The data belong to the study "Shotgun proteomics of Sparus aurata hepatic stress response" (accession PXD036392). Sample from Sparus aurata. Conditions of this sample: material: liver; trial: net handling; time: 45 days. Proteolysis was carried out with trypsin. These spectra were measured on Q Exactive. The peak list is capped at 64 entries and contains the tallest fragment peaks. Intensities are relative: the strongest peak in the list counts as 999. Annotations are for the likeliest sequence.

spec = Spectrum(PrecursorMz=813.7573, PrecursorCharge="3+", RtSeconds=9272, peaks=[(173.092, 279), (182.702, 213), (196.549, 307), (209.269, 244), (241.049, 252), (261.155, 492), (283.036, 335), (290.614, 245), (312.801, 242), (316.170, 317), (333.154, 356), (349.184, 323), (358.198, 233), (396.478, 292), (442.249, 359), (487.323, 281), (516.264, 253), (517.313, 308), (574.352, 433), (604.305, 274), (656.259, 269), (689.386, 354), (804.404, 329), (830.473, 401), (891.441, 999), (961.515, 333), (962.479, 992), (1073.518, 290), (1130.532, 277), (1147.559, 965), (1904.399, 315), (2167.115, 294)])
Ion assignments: b2 = 173.092; y2 = 261.155; internal LMA = 316.170; internal FGQ = 333.154; y4 = 487.323; y5 = 574.352; b7 = 604.305; y6 = 689.386; y7 = 804.404; b9 = 830.473; y8 = 891.441; b10 = 961.515; y9 = 962.479; y10-NH3 = 1073.518; y11-NH3 = 1130.532; y11 = 1147.559
Assignment: ATGFGVALLMALFGQASDDSLLNK 0.99
Formula: C109H175N27O34S
Error: -0.6 ppm
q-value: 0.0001
Species: Sparus aurata
Observed mass: 2438.250 Da
Order taken from the database: A1-T2, G3-A7, A11-F13, G14-Q15, N23-K24